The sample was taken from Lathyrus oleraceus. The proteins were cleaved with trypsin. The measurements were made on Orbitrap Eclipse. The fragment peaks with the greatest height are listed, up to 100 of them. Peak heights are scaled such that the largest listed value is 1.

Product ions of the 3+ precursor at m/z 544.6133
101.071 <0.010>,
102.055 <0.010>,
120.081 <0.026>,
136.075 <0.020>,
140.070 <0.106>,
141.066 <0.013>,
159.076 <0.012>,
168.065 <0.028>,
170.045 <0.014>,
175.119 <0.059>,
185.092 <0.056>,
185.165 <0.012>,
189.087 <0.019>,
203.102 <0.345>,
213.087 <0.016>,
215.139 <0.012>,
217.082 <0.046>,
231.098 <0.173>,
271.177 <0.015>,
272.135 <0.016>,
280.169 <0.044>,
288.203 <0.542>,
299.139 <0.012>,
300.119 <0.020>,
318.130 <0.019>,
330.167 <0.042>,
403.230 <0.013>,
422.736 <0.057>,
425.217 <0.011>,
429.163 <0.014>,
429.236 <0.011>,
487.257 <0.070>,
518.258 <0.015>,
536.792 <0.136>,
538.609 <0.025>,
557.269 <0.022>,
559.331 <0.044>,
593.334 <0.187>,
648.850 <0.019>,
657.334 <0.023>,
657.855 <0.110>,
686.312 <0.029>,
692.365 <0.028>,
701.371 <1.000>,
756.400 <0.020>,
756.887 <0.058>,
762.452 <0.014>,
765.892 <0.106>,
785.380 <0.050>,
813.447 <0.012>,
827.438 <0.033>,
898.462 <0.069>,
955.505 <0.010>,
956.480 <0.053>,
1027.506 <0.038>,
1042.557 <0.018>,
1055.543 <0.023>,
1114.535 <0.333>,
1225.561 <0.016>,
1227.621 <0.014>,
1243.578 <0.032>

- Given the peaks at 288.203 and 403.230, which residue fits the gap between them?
  Observed 115.027, residue mass 115.027, matched to aspartate (D).

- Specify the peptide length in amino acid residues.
  Residues: 14.

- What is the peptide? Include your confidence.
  {"TESELVEAVDRDLR": 0.99}

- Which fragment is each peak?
  102.06 = imm E, 175.12 = y1, 189.09 = internal ES-CO, 203.10 = a2, 213.09 = b2-H2O, 217.08 = internal ES, 231.10 = b2, 271.18 = y2-NH3, 272.14 = internal DR, 280.17 = y4²⁺, 288.20 = y2, 300.12 = b3-H2O, 318.13 = b3, 330.17 = internal SEL, 403.23 = y3, 422.74 = y7²⁺, 429.16 = b4-H2O, 429.24 = internal SELV, 487.26 = y8²⁺, 536.79 = y9²⁺, 538.61 = parent-H2O³⁺, 559.33 = y4, 593.33 = y10²⁺, 648.85 = y11-H2O²⁺, 657.33 = y5-NH3, 657.86 = y11²⁺, 692.37 = y12-H2O²⁺, 701.37 = y12²⁺, 756.40 = y6-NH3, 756.89 = y13-H2O²⁺, 765.89 = y13²⁺, 827.44 = y7-NH3, 955.51 = y8-H2O, 956.48 = y8-NH3, 1055.54 = y9-NH3

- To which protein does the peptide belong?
  Protoporphyrinogen oxidase (KIW84_064321, A0A9D5A5Z7, Pisum sativum), residues 447 to 460.

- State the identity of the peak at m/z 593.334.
  The identity of the m/z 593.334 peak is y10²⁺: the last 10 residues (LVEAVDRDLR), charge 2+.

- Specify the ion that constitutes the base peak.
  The peak at m/z 701.371 is y12²⁺: the last 12 residues (SELVEAVDRDLR), charge 2+.

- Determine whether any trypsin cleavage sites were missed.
  missed=1; after R11.